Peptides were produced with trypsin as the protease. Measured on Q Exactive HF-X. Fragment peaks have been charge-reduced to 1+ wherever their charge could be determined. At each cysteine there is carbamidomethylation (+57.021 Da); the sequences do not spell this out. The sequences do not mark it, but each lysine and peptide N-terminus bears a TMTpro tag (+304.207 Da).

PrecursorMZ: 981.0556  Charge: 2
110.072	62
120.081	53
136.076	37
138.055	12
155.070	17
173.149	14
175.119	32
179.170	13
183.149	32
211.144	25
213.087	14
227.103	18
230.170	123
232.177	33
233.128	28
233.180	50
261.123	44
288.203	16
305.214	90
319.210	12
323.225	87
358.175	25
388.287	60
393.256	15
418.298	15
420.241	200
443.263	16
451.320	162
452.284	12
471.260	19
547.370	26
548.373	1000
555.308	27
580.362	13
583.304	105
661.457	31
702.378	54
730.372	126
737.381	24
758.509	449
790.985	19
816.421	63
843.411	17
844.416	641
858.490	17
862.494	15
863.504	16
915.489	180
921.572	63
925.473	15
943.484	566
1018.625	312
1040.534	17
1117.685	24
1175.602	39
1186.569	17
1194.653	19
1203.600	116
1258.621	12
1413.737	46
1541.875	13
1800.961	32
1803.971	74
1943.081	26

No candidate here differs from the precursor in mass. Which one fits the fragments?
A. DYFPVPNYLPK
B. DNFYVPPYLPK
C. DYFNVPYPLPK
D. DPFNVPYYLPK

The answer is C, DYFNVPYPLPK.

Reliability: confident
Annotation:
m/z 120.081: F immonium
m/z 136.076: Y immonium
m/z 183.149: PL-CO internal
m/z 211.144: PL internal
m/z 233.128: PY-CO internal
m/z 261.123: PY internal
m/z 305.214: cleaved tag
m/z 358.175: PYP internal
m/z 420.241: b_1
m/z 451.320: y_1
m/z 471.260: PYPL internal
m/z 548.373: y_2
m/z 555.308: a_2
m/z 583.304: b_2
m/z 661.457: y_3
m/z 702.378: a_3
m/z 730.372: b_3
m/z 758.509: y_4
m/z 816.421: a_4
m/z 844.416: b_4
m/z 915.489: a_5
m/z 921.572: y_5
m/z 925.473: b_5-H2O
m/z 943.484: b_5
m/z 1018.625: y_6
m/z 1040.534: b_6
m/z 1117.685: y_7
m/z 1175.602: a_7
m/z 1186.569: b_7-NH3
m/z 1203.600: b_7
m/z 1413.737: b_9
m/z 1541.875: y_10